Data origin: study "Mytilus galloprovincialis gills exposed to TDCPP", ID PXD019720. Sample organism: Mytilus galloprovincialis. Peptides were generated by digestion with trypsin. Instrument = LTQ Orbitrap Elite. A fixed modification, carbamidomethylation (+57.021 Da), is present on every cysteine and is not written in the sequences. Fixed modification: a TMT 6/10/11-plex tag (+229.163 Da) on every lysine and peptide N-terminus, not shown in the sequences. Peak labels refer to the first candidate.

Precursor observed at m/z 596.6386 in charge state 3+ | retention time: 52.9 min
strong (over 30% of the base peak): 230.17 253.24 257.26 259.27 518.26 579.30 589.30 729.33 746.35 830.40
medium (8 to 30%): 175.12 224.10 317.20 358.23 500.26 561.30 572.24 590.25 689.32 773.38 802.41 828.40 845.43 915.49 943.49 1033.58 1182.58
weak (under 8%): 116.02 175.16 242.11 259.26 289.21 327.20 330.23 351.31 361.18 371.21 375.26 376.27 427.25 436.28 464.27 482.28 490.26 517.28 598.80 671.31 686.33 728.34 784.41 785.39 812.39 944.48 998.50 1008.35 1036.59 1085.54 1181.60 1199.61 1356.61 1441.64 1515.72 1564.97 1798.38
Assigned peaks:
175.12 y1
224.10 internal PSG-H2O
230.17 intact tag
242.11 internal PSG
327.20 internal GIVG
330.23 a1
358.23 b1
371.21 y3-NH3
490.26 a2
500.26 y4-NH3
517.28 y4
518.26 b2
561.30 a3
589.30 b3
728.34 y7-H2O
729.33 y7-NH3
746.35 y7
773.38 b5
802.41 a6
812.39 b6-H2O
828.40 y8-NH3
830.40 b6
845.43 y8
915.49 a7
943.49 b7
998.50 y10-NH3
1085.54 y11-NH3
1181.60 y12-H2O
1182.58 y12-NH3
1199.61 y12
Hits:
1. QCAPSGIVGGDEGRR: 0.99
Modifications: only the fixed ones
Elemental formula: C69[13C]4H123N24[15N]O25S
Monoisotopic mass: 1786.8947 Da
Matched intensity: 60%
Bonds covered: 9 of 14
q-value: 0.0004
Protein match: Protein sleepless (AM593_04097, A0A409V6U4)
Organism: Mytilus galloprovincialis
Neutral mass: 1786.894 Da
Residues the ladder does not order: P4-S5, G9-D11, E12-R14